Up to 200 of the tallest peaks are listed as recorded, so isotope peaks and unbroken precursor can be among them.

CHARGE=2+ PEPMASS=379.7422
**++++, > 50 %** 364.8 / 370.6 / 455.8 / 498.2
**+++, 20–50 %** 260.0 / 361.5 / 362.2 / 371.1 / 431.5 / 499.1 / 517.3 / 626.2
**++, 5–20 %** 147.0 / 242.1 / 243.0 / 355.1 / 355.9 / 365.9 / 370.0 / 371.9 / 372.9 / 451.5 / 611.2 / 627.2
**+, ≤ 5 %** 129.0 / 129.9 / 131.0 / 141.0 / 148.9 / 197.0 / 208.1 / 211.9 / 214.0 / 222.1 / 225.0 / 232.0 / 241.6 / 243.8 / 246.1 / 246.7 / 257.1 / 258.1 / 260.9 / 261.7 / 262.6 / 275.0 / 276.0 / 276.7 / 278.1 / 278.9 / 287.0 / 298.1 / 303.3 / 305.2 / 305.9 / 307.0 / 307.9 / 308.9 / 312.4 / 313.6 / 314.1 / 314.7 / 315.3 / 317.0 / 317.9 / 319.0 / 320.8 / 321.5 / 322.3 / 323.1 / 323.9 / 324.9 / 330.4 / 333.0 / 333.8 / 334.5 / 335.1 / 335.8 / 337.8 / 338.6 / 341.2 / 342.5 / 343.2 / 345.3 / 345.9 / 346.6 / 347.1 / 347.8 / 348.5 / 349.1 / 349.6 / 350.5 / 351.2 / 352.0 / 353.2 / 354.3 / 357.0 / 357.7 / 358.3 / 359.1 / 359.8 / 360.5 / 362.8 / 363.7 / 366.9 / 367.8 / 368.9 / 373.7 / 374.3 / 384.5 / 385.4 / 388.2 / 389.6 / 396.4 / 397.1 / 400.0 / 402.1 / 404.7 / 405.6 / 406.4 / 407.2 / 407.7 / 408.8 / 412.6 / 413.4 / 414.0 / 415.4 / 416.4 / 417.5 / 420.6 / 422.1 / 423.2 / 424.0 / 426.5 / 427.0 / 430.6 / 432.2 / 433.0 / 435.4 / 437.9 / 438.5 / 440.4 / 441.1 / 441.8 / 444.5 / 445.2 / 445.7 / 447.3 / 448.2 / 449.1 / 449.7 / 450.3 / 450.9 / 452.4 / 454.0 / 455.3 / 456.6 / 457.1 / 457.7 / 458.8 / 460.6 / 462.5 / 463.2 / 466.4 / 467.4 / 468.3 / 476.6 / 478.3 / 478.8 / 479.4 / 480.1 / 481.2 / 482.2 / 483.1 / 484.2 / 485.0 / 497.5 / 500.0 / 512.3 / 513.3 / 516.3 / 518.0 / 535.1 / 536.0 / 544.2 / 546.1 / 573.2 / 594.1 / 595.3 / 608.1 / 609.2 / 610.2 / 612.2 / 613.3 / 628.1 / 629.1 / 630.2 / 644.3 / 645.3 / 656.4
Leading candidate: LQSGIIK
Assignment confidence: almost certain
Modifications: none | Molecular formula: C34H63N9O10 | Calculated monoisotopic mass: 757.4698 Da | Precursor mass error: +0.1 ppm | Matched intensity: 22% | Bonds covered: 5 of 6 | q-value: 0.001 | Taxon: Homo sapiens | Termini: one end was not made by the enzyme
Ion assignments: y1-H2O 129.0; y1 147.0; b2-NH3 225.0; b2 242.1; y2 260.0; y3-H2O 355.1; precursor-H2O++ 370.6; y3 372.9; y3 iso1 373.7; y5 517.3; y6 645.3

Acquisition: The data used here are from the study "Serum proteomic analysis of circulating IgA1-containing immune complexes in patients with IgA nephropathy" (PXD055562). Species of origin: Homo sapiens. The enzyme used for digestion was trypsin. For these measurements the instrument was LTQ Orbitrap Velos. Fragment tolerance: 0.5 m/z.